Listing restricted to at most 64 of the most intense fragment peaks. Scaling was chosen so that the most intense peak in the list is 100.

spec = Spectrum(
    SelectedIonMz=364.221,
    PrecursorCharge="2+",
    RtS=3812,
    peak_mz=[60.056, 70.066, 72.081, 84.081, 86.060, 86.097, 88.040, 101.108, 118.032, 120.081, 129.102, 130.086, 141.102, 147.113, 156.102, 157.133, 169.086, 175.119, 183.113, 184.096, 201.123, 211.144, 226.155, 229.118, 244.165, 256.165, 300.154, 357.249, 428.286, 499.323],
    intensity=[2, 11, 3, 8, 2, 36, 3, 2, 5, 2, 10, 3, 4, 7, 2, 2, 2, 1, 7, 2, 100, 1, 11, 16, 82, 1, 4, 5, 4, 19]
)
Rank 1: DLAALPK
Assignment confidence: 50%
Next best: DLAAIPK (50%)
These differ only by I and L, which have the same mass.
Identified fragments (first sequence): 147.113 y1, 244.165 y2, 357.249 y3, 428.286 y4, 499.323 y5, 229.118 b2, 300.154 b3, 129.102 y1-H2O, 130.086 y1-NH3, 226.155 y2-H2O, 88.040 a1, 201.123 a2, 211.144 LP internal, 256.165 LAA internal, 70.066 immonium P, 84.081 immonium K-NH3, 86.097 immonium L/I, 101.108 immonium K

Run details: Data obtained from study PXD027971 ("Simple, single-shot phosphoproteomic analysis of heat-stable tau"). Species in the dataset: Macaca mulatta and Rattus norvegicus. Proteolytic enzyme: trypsin. MS/MS acquired on Q Exactive.